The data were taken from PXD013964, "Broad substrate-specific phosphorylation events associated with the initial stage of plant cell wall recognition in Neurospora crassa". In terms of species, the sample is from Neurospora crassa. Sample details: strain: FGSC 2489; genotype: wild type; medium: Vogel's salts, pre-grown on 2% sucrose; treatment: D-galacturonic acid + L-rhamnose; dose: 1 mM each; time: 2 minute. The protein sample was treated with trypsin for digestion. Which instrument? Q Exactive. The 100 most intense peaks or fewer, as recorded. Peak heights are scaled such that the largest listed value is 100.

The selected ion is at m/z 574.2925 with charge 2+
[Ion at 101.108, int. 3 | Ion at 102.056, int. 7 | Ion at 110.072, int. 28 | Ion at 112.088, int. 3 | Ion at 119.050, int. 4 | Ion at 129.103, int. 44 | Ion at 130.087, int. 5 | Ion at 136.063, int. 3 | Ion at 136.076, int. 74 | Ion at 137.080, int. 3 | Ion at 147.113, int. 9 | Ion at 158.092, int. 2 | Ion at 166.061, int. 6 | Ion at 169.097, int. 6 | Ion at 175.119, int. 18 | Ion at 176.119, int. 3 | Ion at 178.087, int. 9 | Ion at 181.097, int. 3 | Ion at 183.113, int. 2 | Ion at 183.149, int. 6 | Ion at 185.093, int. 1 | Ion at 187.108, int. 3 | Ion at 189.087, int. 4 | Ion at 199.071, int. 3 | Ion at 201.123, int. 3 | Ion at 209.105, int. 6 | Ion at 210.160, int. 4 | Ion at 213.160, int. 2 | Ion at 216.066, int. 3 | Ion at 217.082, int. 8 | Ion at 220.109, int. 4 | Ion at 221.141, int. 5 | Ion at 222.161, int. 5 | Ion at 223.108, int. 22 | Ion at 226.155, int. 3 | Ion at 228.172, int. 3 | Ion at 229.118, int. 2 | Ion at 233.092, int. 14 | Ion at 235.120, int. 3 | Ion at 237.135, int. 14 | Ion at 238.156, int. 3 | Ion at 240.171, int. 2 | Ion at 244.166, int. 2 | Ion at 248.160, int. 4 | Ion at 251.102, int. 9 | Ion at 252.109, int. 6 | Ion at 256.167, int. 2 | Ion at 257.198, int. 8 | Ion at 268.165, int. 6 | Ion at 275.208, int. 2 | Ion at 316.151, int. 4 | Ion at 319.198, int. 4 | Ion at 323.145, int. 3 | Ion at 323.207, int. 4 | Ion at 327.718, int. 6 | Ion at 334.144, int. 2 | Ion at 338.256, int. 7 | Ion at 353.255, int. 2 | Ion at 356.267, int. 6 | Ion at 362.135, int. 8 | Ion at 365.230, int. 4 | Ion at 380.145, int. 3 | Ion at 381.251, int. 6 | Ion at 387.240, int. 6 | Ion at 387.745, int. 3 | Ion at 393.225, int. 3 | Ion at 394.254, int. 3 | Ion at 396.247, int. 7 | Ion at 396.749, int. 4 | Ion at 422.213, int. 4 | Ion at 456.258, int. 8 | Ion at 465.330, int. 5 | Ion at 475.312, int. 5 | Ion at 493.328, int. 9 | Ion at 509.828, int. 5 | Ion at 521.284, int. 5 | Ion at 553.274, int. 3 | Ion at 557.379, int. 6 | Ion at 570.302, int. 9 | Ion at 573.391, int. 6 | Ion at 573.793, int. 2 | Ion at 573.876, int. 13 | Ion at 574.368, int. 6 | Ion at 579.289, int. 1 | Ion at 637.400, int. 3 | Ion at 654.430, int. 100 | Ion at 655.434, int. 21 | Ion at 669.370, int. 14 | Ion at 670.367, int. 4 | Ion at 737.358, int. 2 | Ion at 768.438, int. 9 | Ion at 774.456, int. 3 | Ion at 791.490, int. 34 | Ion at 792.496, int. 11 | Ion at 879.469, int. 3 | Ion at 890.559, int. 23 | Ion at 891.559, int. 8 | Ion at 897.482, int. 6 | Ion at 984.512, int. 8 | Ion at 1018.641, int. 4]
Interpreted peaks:
147.11,y1
248.16,y2
319.20,y3
456.26,y4
570.30,y5
669.37,y6
768.44,y7
897.48,y8
984.51,y9
251.10,b2
380.15,b3
129.10,y1-H2O
130.09,y1-NH3
553.27,y5-NH3
879.47,y8-H2O
233.09,b2-H2O
362.14,b3-H2O
223.11,a2
316.15,SEV internal
323.15,NHA internal
422.21,VNHA internal
101.11,immonium K
102.06,immonium E
110.07,immonium H
136.08,immonium Y
137.08,immonium Y isotope
670.37,y6 isotope
Candidate sequences:
- YSEVVNHATK (confidence 99%)
Error: +3.1 ppm
Share of listed intensity explained: 38%
Bond coverage: 9 of 9
Protein: Small ribosomal subunit protein uS7m (rsm7, Q7S6M9)
Organism: Neurospora crassa
Order not fixed by the main ion series: none